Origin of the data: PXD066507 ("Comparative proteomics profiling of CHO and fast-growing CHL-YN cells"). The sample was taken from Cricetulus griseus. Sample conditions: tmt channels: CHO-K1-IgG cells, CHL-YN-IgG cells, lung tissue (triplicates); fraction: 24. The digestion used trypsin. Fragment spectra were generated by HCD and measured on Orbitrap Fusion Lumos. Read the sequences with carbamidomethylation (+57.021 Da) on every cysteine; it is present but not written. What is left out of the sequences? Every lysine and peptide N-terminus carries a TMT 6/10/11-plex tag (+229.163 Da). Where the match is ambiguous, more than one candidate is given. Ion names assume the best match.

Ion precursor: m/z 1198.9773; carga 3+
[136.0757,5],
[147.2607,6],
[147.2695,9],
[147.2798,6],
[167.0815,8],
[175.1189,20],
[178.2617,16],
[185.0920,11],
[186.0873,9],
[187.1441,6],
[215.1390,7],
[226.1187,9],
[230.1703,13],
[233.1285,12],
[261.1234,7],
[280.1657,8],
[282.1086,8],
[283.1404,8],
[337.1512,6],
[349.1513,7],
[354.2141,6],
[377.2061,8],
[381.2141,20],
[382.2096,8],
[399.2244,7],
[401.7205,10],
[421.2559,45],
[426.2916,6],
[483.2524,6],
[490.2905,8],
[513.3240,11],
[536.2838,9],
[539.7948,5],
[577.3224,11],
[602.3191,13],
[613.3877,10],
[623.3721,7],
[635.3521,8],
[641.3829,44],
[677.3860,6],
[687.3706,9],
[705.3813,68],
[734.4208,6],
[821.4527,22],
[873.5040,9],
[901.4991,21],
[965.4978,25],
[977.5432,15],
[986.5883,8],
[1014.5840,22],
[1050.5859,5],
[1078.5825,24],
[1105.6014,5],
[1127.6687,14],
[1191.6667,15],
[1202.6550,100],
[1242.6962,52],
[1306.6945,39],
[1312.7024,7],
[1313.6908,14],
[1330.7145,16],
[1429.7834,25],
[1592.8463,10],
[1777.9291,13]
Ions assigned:
1202.6550: y11
705.3813: b4
1242.6962: b9-CH4SO
421.2559: y3
641.3829: b4-CH4SO
1306.6945: b9
1429.7834: y13
965.4978: b6
1078.5825: b7
1014.5840: b7-CH4SO
821.4527: y7
901.4991: b6-CH4SO
175.1189: y1
1330.7145: y12
1191.6667: b8
977.5432: y9
1127.6687: b8-CH4SO
1313.6908: y12-NH3
602.3191: int. PYLLD
1777.9291: y16
230.1703: whole tag
233.1285: int. PY-CO
577.3224: b3
185.0920: int. PS
513.3240: b3-CH4SO
1592.8463: y14
186.0873: int. GQ
687.3706: b4-H2O
536.2838: y4
226.1187: int. QP
283.1404: int. PQG
382.2096: int. PQGV
635.3521: y5
490.2905: b2
167.0815: int. PS-H2O
377.2061: b1
399.2244: int. PSIT
349.1513: int. GQY
1312.7024: y12-H2O
261.1234: int. PY
215.1390: int. IT
187.1441: int. IT-CO
426.2916: b2-CH4SO
677.3860: a4
734.4208: y6
136.0757: immonium Y
1050.5859: a7
1105.6014: y10
ID: M(+15.99)LSQPYLLDPSITLGQYVQPQGVSVVDFVR
Estimated probability: 0.99
Modifications: oxidation on M1
Chemical formula: C161[13C]4H261N38[15N]O48S
Calculated monoisotopic mass: 3593.9006 Da
Intensity explained: 85%
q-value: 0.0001
Source protein: Elongation factor Ts, mitochondrial (Tsfm, G3HW62)
Position in protein: 282-311
Neutral mass: 3593.910 Da
Residues the ladder does not order: P5-Y6, P10-L14, G15-Q16, G22-V23, F28-V29